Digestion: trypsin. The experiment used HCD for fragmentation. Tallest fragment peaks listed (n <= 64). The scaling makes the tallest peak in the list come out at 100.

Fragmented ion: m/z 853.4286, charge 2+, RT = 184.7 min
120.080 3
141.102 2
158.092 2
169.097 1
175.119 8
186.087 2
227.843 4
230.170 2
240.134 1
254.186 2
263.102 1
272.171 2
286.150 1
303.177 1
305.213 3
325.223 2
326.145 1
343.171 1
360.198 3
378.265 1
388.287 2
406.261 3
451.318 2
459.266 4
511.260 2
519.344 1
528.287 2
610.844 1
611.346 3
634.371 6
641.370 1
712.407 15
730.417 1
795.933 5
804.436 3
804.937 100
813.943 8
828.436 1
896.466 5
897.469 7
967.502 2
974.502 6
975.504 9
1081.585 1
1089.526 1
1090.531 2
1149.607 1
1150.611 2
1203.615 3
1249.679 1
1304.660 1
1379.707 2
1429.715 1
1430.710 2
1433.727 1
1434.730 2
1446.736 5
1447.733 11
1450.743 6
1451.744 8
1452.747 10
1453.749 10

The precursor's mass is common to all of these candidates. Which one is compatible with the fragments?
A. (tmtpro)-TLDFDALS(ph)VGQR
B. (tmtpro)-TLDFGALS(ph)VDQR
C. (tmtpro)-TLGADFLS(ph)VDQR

Option A: (tmtpro)-TLDFDALS(ph)VGQR.

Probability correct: 99%
Assigned peaks: 175.119 -> y1 +R; 303.177 -> y2 +Q; 360.198 -> y3 +G; 459.266 -> y4 +V; 406.261 -> b1 +(tmtpro)-T; 519.344 -> b2 +L; 634.371 -> b3 +D; 896.466 -> b5 +FD; 967.502 -> b6 +A; 158.092 -> y1-NH3; 286.150 -> y2-NH3; 343.171 -> y3-NH3; 528.287 -> y5-H3PO4; 641.370 -> y6-H3PO4; 712.407 -> y7-H3PO4; 974.502 -> y9-H3PO4; 1089.526 -> y10-H3PO4; 1149.607 -> b8-H3PO4; 378.265 -> a1; 804.436 -> precursor-H3PO4²⁺; 120.080 -> immonium F; 305.213 -> tag ion